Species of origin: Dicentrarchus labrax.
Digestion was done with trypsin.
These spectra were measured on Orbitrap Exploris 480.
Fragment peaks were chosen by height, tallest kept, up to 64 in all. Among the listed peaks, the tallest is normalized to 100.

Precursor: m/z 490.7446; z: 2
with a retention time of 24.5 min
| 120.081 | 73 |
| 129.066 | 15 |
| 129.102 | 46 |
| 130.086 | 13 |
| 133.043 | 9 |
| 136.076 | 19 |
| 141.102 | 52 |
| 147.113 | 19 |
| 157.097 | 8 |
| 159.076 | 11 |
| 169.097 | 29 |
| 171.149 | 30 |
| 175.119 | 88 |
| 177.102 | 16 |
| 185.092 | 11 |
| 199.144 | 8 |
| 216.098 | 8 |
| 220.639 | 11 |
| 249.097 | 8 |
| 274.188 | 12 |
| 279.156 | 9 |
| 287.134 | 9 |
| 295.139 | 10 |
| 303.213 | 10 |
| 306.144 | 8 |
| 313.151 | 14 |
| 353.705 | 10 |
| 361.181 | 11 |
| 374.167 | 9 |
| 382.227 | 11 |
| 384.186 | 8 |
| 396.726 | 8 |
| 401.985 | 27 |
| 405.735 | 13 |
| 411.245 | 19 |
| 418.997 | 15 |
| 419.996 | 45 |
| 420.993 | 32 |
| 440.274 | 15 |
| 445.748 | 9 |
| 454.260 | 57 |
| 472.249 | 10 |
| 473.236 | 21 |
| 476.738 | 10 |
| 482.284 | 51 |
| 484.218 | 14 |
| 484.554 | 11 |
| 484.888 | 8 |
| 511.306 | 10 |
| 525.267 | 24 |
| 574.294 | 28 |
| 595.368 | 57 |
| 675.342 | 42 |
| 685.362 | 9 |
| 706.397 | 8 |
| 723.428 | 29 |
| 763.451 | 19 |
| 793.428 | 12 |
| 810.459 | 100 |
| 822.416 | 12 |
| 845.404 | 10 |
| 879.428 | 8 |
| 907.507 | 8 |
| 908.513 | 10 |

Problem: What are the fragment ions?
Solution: imm. F at 120.081, b2 at 159.076, y1 at 175.119, y2 at 274.188, b3 at 306.144, y5 at 574.294, y6 at 675.342, y7 at 822.416, y8 at 879.428

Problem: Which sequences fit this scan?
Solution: TGFTGDQVR
Probability: 99%

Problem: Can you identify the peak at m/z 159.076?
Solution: What appears at m/z 159.076 is b2, namely the first 2 residues (TG), charge 1+.